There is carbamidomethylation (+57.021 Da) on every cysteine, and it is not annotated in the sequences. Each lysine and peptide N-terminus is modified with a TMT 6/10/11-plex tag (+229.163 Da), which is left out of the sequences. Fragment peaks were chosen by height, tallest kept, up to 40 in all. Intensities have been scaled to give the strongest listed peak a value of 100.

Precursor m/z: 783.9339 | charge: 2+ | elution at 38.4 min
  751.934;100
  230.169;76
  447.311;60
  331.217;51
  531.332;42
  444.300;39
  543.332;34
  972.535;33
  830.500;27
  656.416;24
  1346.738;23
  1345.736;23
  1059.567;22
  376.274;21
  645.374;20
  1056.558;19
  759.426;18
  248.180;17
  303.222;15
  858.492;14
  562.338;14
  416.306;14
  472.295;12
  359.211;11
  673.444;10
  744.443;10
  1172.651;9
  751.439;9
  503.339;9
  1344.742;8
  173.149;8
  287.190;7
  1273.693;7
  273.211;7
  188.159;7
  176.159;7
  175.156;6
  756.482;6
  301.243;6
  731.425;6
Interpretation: TISPMVM[+15.9949]DAK
Posterior probability: 99%
Calculated mass: 1565.8563 Da
Mass error: -1.9 ppm
Intensity explained: 73%
Cleavages seen: 8 of 9
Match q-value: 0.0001
From protein: Vinculin (VCL, P18206)
Position in protein: 793-802
Observed mass: 1565.853 Da
Order not fixed by the main ion series: P4-M5
Fragment matches:
ion	m/z
intact tag	230.169
a1	303.222
b1	331.217
y1	376.274
a2	416.306
b2	444.300
y2	447.311
a3	503.339
b3	531.332
y3	562.338
y4-CH4SO	645.374
a5	731.425
y5-CH4SO	744.443
precursor-CH4SO 2+	751.934
b5	759.426
a6	830.500
b6	858.492
y7-CH4SO	972.535
b8-CH4SO	1056.558
y8-CH4SO	1059.567
y9-CH4SO	1172.651

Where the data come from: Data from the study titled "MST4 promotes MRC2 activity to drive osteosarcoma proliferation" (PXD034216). Sample origin: Homo sapiens. Conditions of this sample: strain: SaOS-2; material: osteosarcoma cells; tmt mix: MST4 overexpression and empty vector control, three replicates each. The proteins had been digested by trypsin. The peptide ions were fragmented by HCD; the mass spectrometer was Orbitrap Fusion.